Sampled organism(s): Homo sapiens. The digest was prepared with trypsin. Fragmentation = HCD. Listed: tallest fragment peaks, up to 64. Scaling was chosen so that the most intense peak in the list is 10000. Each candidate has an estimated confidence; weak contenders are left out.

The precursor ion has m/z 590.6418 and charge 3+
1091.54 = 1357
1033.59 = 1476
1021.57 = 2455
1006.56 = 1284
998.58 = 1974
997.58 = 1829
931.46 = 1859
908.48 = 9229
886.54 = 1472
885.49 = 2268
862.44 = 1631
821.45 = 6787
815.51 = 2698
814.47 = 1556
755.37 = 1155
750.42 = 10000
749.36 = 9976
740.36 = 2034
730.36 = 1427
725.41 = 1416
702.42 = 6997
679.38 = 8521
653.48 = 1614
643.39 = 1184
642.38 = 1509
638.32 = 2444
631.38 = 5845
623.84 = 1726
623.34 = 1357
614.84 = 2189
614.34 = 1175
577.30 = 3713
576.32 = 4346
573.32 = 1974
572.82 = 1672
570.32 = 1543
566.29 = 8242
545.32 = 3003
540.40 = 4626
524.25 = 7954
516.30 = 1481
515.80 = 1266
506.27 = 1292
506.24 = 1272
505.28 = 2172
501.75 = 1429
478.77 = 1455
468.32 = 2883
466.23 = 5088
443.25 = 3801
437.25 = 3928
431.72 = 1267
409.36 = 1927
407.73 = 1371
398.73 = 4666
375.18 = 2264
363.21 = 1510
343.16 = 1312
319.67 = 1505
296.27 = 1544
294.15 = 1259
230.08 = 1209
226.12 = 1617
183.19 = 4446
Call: (carb)-IHTEPQLSAALEYVR
Estimated confidence: confident
Modified residues: carbamylation on the N-terminus | Calculated monoisotopic mass: 1768.9108 Da | Bonds covered: 9 of 14 | Protein: Glutamine--tRNA ligase (QARS1, P47897) | Protein positions: 81-95 | Observed mass: 1768.904 Da | Order taken from the database: I1-H2, T3-E4, P5-Q6, Y13-R15
Annotated peaks:
1091.54 = 1357 b10
1033.59 = 1476 unassigned
1021.57 = 2455 y9
1006.56 = 1284 unassigned
998.58 = 1974 unassigned
997.58 = 1829 unassigned
931.46 = 1859 b8-H2O
908.48 = 9229 y8
886.54 = 1472 unassigned
885.49 = 2268 unassigned
862.44 = 1631 b7
821.45 = 6787 y7
815.51 = 2698 unassigned
814.47 = 1556 unassigned
755.37 = 1155 unassigned
750.42 = 10000 y6
749.36 = 9976 b6
740.36 = 2034 b13-NH3²⁺
730.36 = 1427 unassigned
725.41 = 1416 unassigned
702.42 = 6997 unassigned
679.38 = 8521 y5
653.48 = 1614 unassigned
643.39 = 1184 unassigned
642.38 = 1509 unassigned
638.32 = 2444 unassigned
631.38 = 5845 unassigned
623.84 = 1726 y11²⁺
623.34 = 1357 unassigned
614.84 = 2189 y11-H2O²⁺
614.34 = 1175 unassigned
577.30 = 3713 unassigned
576.32 = 4346 unassigned
573.32 = 1974 unassigned
572.82 = 1672 unassigned
570.32 = 1543 unassigned
566.29 = 8242 y4
545.32 = 3003 unassigned
540.40 = 4626 unassigned
524.25 = 7954 b4
516.30 = 1481 unassigned
515.80 = 1266 unassigned
506.27 = 1292 unassigned
506.24 = 1272 b4-H2O
505.28 = 2172 unassigned
501.75 = 1429 b9-H2O²⁺
478.77 = 1455 unassigned
468.32 = 2883 unassigned
466.23 = 5088 b8-H2O²⁺
443.25 = 3801 unassigned
437.25 = 3928 y3
431.72 = 1267 b7²⁺
409.36 = 1927 unassigned
407.73 = 1371 unassigned
398.73 = 4666 unassigned
375.18 = 2264 b6²⁺
363.21 = 1510 unassigned
343.16 = 1312 unassigned
319.67 = 1505 unassigned
296.27 = 1544 unassigned
294.15 = 1259 b2
230.08 = 1209 unassigned
226.12 = 1617 PQ internal
183.19 = 4446 unassigned